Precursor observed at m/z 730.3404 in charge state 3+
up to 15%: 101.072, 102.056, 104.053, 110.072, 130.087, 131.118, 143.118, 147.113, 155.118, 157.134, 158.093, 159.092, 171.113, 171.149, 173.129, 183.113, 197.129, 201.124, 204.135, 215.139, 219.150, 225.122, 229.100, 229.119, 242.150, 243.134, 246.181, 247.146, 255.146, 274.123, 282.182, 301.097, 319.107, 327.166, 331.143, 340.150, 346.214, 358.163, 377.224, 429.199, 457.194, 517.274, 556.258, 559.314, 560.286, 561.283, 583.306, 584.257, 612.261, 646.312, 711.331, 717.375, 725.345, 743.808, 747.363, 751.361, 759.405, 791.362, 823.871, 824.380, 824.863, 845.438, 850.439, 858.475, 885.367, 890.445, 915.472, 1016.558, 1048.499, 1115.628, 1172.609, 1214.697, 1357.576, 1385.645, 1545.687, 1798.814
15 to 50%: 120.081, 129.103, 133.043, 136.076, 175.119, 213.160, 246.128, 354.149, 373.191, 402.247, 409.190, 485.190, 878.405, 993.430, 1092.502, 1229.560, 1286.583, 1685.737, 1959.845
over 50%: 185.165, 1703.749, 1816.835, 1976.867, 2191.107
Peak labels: 101.072: Q immonium, 102.056: E immonium, 104.053: M immonium, 110.072: H immonium, 133.043: C(cam) immonium, 143.118: int(LG-CO), 158.093: y(1)-NH3, 171.113: int(LG), 175.119: y(1), 185.165: a(2), 213.160: b(2), 246.128: int(LC[Carbamidomethyl]-CO), 274.123: int(LC[Carbamidomethyl]), 301.097: int(GTC[Carbamidomethyl]-H2O), 319.107: int(GTC[Carbamidomethyl]), 331.143: int(C[Carbamidomethyl]LG), 373.191: b(3), 402.247: y(3), 517.274: y(4), 646.312: y(5), 747.363: y(6), 823.871: y(14)++, 824.380: y(14)++ M+1, 878.405: y(7), 993.430: y(8), 1092.502: y(9), 1229.560: y(10), 1286.583: y(11), 1385.645: y(12), 1545.687: y(13), 1685.737: y(15)-H2O, 1703.749: y(15), 1798.814: y(16)-H2O, 1816.835: y(16), 1959.845: y(17)-NH3, 1976.867: y(17)
Peptide: VLC[Carbamidomethyl]LGTC[Carbamidomethyl]VGHVDMTEDQVR, confident, 99%
Calculated mass: 2188.0075 Da; Precursor error: -3.7 ppm; From protein: Ribosomal protein (Tb10.05.0220, Q383V8); Protein's organism: Trypanosoma brucei; Order not fixed by the main ion series: V1-L2, Q17-V18

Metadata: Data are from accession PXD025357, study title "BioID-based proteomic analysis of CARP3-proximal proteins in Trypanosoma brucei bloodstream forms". Species: Trypanosoma brucei. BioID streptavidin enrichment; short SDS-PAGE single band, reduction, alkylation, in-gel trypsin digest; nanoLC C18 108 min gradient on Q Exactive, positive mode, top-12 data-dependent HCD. Conditions of this sample: material: cells; time: bloodstream form. Proteins were digested with trypsin. Note that the instrument was Q Exactive. Charge deconvolution was applied to those fragments whose charge was readable.